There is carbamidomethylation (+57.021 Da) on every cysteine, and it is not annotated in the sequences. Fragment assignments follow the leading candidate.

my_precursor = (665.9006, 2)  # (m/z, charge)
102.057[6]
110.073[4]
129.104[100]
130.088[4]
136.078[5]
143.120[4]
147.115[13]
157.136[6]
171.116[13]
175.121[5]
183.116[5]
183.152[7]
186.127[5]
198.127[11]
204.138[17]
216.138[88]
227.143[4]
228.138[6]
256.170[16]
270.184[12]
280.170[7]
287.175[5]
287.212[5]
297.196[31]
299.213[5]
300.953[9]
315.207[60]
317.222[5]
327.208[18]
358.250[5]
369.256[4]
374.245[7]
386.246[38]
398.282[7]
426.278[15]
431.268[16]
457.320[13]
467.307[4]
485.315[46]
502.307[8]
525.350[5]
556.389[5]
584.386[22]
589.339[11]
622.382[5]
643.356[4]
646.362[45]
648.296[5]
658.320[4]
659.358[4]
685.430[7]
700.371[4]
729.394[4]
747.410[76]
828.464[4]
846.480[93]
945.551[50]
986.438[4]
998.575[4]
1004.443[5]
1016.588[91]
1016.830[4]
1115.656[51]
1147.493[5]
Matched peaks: 147.12 y1 +K | 204.14 y2 +G | 317.22 y3 +L | 374.25 y4 +G | 431.27 y5 +G | 502.31 y6 +A | 589.34 y7 +S | 646.36 y8 +G | 747.41 y9 +T | 846.48 y10 +V | 945.55 y11 +V | 1016.59 y12 +A | 1115.66 y13 +V | 622.38 y14(2+) +K | 216.14 b2 +SK | 315.21 b3 +V | 386.25 b4 +A | 485.32 b5 +V | 584.39 b6 +V | 685.43 b7 +T | 129.10 y1-H2O | 130.09 y1-NH3 | 186.13 y2-H2O | 299.21 y3-H2O | 729.39 y9-H2O | 828.46 y10-H2O | 998.58 y12-H2O | 198.13 b2-H2O | 297.20 b3-H2O | 467.31 b5-H2O | 287.21 a3 | 358.25 a4 | 457.32 a5 | 556.39 a6 | 143.12 internal VA-CO | 171.12 internal VA | 228.14 internal GGL | 270.18 internal VAV | 369.26 internal VAVV | 398.28 internal KVAV
Best hit: SKVAVVTGSAGGLGK
ID confidence: very strong, 99%
Alternative assignments: nothing close
PTMs: none | Molecular formula: C57H103N17O19 | Theoretical neutral mass: 1329.7616 Da | Precursor error: +18.8 ppm | Matched intensity: 87% | Bond coverage: 14 of 14 | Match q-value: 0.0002 | Measured neutral mass: 1329.787 Da | Residues whose order the peaks leave open: none

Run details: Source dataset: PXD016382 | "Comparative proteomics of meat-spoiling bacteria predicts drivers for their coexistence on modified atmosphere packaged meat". Five meat-spoiling bacteria (Brochothrix thermosphacta and four lactic acid bacteria of the genera Carnobacterium and Leuconostoc) were grown in a meat simulation medium under constant aeration with air, 100% N2, 30% CO2/70% O2 or 30% CO2/70% N2. The study asks how oxygen and carbon dioxide reshape each species' proteome, using label-free quantitative proteomics of exponential-phase cells from triplicate cultures. Sample details: material: bacterial cells; medium: meat simulation medium; time: exponential growth phase. The enzyme used for digestion was trypsin. Mass spectrometer: Q Exactive HF-X. Fragmentation method: HCD.